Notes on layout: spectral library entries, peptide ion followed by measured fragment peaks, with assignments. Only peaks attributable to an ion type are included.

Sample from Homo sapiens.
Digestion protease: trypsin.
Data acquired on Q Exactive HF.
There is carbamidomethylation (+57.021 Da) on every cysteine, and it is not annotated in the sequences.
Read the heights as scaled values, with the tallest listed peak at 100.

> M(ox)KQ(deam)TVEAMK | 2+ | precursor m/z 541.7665
84.081 28 [immonium K-NH3],
104.053 19 [immonium M],
129.102 100 [y1-H2O],
130.086 24 [y1-NH3],
147.113 53 [y1],
212.139 35 [b2-CH4SO],
276.137 19 [b2],
278.153 17 [y2],
349.192 24 [y3],
478.233 14 [y4],
509.768 20 [parent-CH4SO^2+],
532.754 5 [parent-H2O^2+],
533.251 9 [parent-NH3^2+],
577.297 11 [y5],
678.348 43 [y6],
789.375 13 [y7-H2O],
805.373 9 [b7],
807.393 49 [y7],
935.491 4 [y8]
Est. probability: 99%